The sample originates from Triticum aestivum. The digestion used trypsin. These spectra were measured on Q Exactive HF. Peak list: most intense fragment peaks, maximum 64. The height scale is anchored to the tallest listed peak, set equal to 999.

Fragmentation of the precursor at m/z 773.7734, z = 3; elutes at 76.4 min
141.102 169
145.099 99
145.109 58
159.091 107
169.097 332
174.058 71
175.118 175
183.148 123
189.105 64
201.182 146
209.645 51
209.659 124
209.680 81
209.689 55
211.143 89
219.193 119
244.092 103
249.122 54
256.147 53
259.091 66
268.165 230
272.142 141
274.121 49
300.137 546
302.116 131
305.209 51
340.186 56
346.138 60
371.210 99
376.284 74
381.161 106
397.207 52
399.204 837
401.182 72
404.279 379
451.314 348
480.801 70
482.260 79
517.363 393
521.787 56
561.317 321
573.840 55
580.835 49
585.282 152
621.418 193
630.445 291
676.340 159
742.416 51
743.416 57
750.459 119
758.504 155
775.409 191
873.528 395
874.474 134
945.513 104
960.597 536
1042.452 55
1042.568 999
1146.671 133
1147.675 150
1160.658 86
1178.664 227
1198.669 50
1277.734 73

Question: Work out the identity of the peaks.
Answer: y1 175.118, y5 561.317, y6 676.340, y7 775.409, y8 874.474, y9 945.513, y10 1042.568, y10++ 521.787, y12 1198.669, b1 404.279, b2 517.363, b3 630.445, b4 758.504, b5 873.528, b8 1178.664, b9 1277.734, b8-H2O 1160.658, a1 376.284, PA-CO internal 141.102, PA internal 169.097, QD internal 244.092, FT internal 249.122, VPA internal 268.165, AAM internal 274.121, PAVVD internal 482.260, whole tag 305.209

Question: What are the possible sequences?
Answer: (+304.21)-VLLQDFTGVPAVVDLAAMR - high

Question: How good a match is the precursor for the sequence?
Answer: A theoretical m/z of 773.7731 puts the error at +0.4 ppm.